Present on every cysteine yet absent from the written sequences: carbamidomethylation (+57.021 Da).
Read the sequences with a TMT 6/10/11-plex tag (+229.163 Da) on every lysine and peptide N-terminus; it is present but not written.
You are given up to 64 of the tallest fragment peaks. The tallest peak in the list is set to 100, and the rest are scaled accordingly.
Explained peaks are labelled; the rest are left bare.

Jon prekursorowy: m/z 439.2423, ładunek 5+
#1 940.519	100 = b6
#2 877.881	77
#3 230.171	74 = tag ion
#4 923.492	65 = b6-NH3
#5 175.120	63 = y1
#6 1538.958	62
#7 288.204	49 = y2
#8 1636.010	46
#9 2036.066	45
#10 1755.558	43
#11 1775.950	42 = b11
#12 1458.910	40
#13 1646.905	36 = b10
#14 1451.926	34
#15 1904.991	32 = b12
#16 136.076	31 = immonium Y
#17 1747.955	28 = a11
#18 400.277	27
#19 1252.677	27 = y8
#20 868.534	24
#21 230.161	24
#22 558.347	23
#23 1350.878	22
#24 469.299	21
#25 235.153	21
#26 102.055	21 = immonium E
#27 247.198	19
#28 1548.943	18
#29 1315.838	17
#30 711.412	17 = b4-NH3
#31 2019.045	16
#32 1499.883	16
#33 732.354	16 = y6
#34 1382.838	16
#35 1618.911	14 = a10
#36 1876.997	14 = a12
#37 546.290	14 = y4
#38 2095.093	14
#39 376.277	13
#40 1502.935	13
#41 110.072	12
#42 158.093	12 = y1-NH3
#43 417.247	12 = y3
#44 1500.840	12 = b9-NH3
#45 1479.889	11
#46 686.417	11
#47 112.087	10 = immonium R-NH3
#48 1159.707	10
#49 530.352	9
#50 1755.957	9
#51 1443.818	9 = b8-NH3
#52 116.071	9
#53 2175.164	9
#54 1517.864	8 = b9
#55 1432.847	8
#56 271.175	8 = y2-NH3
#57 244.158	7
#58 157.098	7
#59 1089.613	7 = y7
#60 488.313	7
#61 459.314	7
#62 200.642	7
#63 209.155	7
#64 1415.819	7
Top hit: RGERPDYKGEEELR
Confidence: 0.99
Molecular formula: C88[13C]8H156N26[15N]2O30
Calculated monoisotopic mass: 2191.1751 Da
Cleavages seen: 8 of 13
Source protein: Serine/arginine repetitive matrix protein 2 (SRRM2, Q9UQ35)
Protein's organism: Homo sapiens
Precursor neutral mass: 2191.175 Da

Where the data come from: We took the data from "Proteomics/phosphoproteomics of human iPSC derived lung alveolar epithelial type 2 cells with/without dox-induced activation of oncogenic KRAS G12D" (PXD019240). The sample is from Homo sapiens. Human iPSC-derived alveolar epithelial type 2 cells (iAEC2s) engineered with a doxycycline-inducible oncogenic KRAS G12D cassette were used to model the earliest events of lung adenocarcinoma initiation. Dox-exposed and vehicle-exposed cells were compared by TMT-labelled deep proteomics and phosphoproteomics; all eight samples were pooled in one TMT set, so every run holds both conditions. Conditions of this sample: strain: iPSC line with NKX2-1 GFP and SFTPC tdTomato reporters; material: iPSC-derived alveolar epithelial type 2 cells; genotype: doxycycline-inducible KRAS G12D in AAVS1; extract: whole proteome; tmt mix: doxycycline vs vehicle. Enzymatic digestion was performed using trypsin. Instrument for these spectra: Q Exactive HF-X. Multiply charged fragments may be listed at their singly charged m/z, since the data were charge-deconvoluted.